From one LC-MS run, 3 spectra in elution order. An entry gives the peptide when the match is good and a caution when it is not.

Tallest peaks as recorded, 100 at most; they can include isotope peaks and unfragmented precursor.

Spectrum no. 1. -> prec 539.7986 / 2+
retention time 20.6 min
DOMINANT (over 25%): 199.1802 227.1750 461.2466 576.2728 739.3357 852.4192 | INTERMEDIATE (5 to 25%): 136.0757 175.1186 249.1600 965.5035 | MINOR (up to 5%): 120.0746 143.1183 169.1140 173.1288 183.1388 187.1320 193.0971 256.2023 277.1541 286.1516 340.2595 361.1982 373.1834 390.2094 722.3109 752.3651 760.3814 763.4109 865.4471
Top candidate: LLIYDASNR[Methyl]
Confidence: 55%
Observed mass: 1077.583 Da
Fragment ions: imm(Y) = 136.0757, a2 = 199.1802, b2 = 227.1750, internal-IY-CO = 249.1600, internal-IY = 277.1541, y2-NH3 = 286.1516, b3 = 340.2595, y3-NH3 = 373.1834, y3 = 390.2094, y4 = 461.2466, y5 = 576.2728, y6-NH3 = 722.3109, y6 = 739.3357, y7 = 852.4192, y8 = 965.5035

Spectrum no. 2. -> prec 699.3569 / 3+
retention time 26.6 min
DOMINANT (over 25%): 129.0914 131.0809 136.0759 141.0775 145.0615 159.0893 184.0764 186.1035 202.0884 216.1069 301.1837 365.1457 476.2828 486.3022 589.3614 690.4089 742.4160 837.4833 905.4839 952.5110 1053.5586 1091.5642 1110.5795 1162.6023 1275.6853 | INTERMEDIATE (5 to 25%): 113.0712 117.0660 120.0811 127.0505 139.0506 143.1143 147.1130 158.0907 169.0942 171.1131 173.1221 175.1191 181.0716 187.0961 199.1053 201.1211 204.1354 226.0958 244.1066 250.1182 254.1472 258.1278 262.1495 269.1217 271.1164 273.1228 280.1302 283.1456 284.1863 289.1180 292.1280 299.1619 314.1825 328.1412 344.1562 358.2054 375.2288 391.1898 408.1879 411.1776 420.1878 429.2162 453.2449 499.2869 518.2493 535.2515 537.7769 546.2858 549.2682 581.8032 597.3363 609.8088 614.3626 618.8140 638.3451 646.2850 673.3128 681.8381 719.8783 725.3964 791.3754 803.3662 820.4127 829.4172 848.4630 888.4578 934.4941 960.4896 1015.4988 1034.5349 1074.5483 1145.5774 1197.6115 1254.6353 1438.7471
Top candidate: ASQGISNYLAWYQQK[Carbamidomethyl]PGK
Confidence: 75%
Observed mass: 2095.049 Da
Fragment ions: a2 = 131.0809, imm(Y) = 136.0759, y1 = 147.1130, imm(W) = 159.0893, y2 = 204.1354, b3-H2O = 269.1217, y3 = 301.1837, b4 = 344.1562, internal-SNY = 365.1457, internal-YQQ = 420.1878, y7++ = 453.2449, y4 = 486.3022, y8-NH3++ = 537.7769, y8++ = 546.2858, y9++ = 581.8032, y5-NH3 = 597.3363, y5 = 614.3626, y10++ = 638.3451, y11++ = 719.8783, y6-NH3 = 725.3964, y6 = 742.4160, b8-H2O = 803.3662, y13++ = 820.4127, y7-NH3 = 888.4578, y7 = 905.4839, y16-H2O++ = 960.4896, y8 = 1091.5642, y9-NH3 = 1145.5774, y9 = 1162.6023, y10 = 1275.6853, y11 = 1438.7471

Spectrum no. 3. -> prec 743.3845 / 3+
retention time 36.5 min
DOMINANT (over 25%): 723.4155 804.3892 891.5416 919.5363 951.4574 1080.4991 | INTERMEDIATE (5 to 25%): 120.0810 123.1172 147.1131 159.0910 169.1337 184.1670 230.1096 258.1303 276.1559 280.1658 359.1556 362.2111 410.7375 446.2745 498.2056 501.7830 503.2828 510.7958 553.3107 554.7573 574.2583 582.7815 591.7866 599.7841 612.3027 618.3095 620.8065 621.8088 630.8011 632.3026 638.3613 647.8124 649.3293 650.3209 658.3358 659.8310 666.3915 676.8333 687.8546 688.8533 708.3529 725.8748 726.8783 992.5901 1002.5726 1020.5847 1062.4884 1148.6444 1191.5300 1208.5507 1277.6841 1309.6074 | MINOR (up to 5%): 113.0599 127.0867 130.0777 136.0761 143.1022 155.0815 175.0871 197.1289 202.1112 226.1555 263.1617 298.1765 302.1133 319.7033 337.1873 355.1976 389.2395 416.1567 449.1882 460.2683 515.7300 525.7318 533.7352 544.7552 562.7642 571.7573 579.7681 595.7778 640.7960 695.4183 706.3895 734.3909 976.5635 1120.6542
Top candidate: [Delta:H(2)C(2)]-LREQLGPVTQEFWDNLEK
Confidence: 75%
Observed mass: 2227.132 Da
Fragment ions: imm(F) = 120.0810, internal-GP-CO = 127.0867, y1 = 147.1131, internal-GP = 155.0815, imm(W) = 159.0910, internal-PV-CO = 169.1337, internal-PV = 197.1289, y2 = 276.1559, internal-PVT-H2O = 280.1658, internal-PVT = 298.1765, internal-WD = 302.1133, internal-GPVT = 355.1976, internal-TQE = 359.1556, b6++ = 362.2111, y3 = 389.2395, b7++ = 410.7375, internal-WDN = 416.1567, b8++ = 460.2683, y4 = 503.2828, b9++ = 510.7958, b4 = 553.3107, y9-H2O++ = 595.7778, y5 = 618.3095, b5 = 666.3915, a6 = 695.4183, b6-NH3 = 706.3895, b6 = 723.4155, y6 = 804.3892, a8 = 891.5416, b8 = 919.5363, y7 = 951.4574, a9 = 992.5901, b9-H2O = 1002.5726, b9 = 1020.5847, y8-H2O = 1062.4884, y8 = 1080.4991, a10 = 1120.6542, b10 = 1148.6444, y9-NH3 = 1191.5300, y9 = 1208.5507, b11 = 1277.6841, y10 = 1309.6074

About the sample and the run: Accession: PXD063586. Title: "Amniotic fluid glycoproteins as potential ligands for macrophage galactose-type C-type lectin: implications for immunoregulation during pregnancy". Sample from Homo sapiens. Conditions of this sample: material: amniotic fluid. The protease used was trypsin. Instrument | Orbitrap Exploris 480.